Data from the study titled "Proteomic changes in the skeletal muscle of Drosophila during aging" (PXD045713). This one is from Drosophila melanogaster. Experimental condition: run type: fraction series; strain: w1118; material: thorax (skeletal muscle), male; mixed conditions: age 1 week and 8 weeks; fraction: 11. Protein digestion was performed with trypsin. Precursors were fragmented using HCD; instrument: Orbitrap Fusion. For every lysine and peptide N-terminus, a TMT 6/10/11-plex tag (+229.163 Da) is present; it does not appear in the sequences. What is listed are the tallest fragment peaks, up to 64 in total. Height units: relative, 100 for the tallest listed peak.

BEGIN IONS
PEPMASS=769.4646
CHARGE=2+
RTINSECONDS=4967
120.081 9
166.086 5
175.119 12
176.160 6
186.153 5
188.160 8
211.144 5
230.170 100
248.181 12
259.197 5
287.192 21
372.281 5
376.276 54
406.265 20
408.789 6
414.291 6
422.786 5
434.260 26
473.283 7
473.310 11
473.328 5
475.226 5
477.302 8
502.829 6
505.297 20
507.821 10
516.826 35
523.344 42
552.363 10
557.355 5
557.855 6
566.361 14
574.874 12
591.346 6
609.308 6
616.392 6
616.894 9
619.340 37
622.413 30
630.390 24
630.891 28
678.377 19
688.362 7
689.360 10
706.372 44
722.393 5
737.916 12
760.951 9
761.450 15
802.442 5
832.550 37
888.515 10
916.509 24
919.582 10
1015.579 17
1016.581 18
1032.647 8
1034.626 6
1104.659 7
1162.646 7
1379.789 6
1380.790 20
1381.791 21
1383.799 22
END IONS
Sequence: GFANSPIVFK
ID confidence: near certain, 99%
Mods: only the fixed ones | Molecular formula: C68[13C]8H118N14[15N]2O17 | Precursor mass error: +5.0 ppm | Intensity explained: 61% | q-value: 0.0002 | Protein's organism: Drosophila melanogaster
Fragment assignments: 120.081 = imm(F); 211.144 = internal PI; 230.170 = tag ion; 259.197 = a1; 287.192 = b1; 376.276 = y1; 406.265 = a2; 434.260 = b2; 477.302 = a3; 505.297 = b3; 523.344 = y2; 591.346 = a4; 619.340 = b4; 622.413 = y3; 678.377 = a5; 688.362 = b5-H2O; 706.372 = b5; 760.951 = precursor-NH3 2+; 761.450 = precursor-NH3 2+ isotope; 832.550 = y5; 888.515 = a7; 916.509 = b7; 919.582 = y6; 1015.579 = b8; 1016.581 = b8 isotope; 1104.659 = y8; 1162.646 = b9